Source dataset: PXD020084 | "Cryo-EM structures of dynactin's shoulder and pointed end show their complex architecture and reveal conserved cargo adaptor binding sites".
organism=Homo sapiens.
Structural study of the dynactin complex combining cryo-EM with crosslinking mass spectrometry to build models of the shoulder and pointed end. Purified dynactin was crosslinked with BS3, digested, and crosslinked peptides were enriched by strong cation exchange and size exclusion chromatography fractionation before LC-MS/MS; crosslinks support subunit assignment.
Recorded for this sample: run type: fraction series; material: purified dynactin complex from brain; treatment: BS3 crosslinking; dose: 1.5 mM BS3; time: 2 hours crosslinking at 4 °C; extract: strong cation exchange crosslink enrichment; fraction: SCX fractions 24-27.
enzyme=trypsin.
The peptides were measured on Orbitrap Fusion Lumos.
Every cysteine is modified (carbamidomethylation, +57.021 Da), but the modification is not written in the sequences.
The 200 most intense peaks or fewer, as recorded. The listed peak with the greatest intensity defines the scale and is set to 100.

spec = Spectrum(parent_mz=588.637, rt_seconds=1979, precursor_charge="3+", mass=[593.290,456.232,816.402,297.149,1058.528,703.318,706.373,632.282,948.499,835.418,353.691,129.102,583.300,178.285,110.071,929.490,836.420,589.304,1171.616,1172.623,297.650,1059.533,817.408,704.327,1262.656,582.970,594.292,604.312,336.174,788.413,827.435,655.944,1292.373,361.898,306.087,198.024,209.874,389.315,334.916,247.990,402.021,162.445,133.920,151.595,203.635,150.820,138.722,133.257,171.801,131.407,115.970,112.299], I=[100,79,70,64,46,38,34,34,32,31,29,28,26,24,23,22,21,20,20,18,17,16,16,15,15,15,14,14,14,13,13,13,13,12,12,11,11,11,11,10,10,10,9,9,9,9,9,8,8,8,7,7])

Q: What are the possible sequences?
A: RNMTEALLELHGHSR (almost certain, 99%)

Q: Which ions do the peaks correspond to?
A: [(593.290, "y5"), (456.232, "y4"), (816.402, "b7"), (297.149, "y5 2+"), (1058.528, "b9"), (703.318, "b6"), (706.373, "y6"), (632.282, "b5"), (948.499, "y8"), (835.418, "y7"), (353.691, "y6 2+"), (110.071, "immonium H"), (929.490, "b8"), (836.420, "y7 13C"), (1171.616, "b10"), (1172.623, "b10 13C"), (297.650, "y5 2+ 13C"), (1059.533, "b9 13C"), (817.408, "b7 13C"), (704.327, "b6 13C"), (594.292, "y5 13C"), (788.413, "a7")]

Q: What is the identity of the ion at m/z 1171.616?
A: m/z: 1171.616 | Ion: b10 | Description: the first 10 residues (RNMTEALLEL), charge 1+

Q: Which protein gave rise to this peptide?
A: Coronin-2B (CORO2B, Q9UQ03), residues 124 to 138.